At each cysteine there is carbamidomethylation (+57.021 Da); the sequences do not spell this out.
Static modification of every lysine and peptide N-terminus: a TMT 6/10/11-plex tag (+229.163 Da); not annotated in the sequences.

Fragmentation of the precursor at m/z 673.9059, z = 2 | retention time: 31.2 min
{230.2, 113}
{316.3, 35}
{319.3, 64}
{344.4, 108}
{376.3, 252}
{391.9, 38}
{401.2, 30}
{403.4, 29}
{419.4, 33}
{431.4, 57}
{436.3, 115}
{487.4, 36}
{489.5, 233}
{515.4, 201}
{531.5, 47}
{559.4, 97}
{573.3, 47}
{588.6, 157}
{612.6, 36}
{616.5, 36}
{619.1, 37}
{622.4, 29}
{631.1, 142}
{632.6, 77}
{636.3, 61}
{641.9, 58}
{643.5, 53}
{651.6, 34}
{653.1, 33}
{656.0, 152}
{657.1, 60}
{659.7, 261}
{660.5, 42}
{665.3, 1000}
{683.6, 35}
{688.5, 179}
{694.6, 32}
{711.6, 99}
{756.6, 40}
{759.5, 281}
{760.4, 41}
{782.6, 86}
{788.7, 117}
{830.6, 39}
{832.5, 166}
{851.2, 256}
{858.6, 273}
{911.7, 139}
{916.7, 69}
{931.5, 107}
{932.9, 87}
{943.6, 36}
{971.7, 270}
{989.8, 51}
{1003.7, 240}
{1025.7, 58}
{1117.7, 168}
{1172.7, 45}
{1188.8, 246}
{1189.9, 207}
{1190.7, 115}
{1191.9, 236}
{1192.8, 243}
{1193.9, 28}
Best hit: NSQEAVLK, 99%
PTMs: only the fixed ones; Monoisotopic mass: 1345.7971 Da; Intensity explained: 49%; Backbone bonds with an ion: 7 of 7; Neutral mass: 1345.797 Da
Fragment assignments: a1 316.3, b1 344.4, y1 376.3, a2 403.4, b2 431.4, y2 489.5, a3 531.5, b3 559.4, y3 588.6, y4 659.7, p-H2O²⁺ 665.3, b4 688.5, b5 759.5, b5 M+1 760.4, y5 788.7, a6 830.6, b6 858.6, y6 916.7, a7 943.6, b7 971.7, y7 1003.7

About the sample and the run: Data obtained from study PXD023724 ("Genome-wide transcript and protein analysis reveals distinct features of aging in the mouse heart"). Taxonomy: Mus musculus. Cross-sectional aging study of hearts from genetically diverse Diversity Outbred mice at 6, 12 and 18 months of age, combining transcriptome and TMT proteome data to find age-related changes and genetic loci modulating them. Ten mice of mixed age and sex were labelled per TMT 10-plex batch, and each batch was fractionated. Whole hearts lysed in SDS buffer, reduced/alkylated, methanol/chloroform precipitated, Lys-C/trypsin digested, TMT 10-plex labelled, basic reversed-phase fractionated into 24 fractions, LC-MS/MS on Orbitrap Fusion. Proteins were digested with trypsin. MS instrument: Orbitrap Fusion | fragmentation: CID. Low-resolution MS/MS; allow 0.5 m/z on fragment masses.